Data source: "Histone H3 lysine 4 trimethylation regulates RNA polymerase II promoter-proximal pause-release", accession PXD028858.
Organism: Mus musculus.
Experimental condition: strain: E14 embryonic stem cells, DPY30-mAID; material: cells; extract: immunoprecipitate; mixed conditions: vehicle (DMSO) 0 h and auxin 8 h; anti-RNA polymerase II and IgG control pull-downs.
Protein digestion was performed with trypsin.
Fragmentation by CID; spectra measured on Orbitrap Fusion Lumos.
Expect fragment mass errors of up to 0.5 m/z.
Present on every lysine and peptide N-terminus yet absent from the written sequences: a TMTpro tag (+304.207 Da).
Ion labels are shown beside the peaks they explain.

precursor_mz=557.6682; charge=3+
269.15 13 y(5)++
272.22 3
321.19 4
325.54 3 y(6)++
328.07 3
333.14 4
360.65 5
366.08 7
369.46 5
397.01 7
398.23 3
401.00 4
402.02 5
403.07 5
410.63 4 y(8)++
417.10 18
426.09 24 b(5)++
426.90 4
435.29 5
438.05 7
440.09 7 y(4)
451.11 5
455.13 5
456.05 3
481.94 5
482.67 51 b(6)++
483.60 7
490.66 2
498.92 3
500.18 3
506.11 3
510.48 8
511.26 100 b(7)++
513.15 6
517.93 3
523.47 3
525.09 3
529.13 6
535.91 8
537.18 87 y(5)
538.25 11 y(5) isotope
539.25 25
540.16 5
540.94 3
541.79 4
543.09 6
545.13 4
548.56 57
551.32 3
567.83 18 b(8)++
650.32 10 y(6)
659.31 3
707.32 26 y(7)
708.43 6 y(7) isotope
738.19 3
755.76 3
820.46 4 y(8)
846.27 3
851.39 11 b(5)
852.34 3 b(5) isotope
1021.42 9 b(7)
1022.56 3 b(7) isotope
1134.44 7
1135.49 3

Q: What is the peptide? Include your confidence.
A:
* GQFTLIGIPPAPR [almost certain]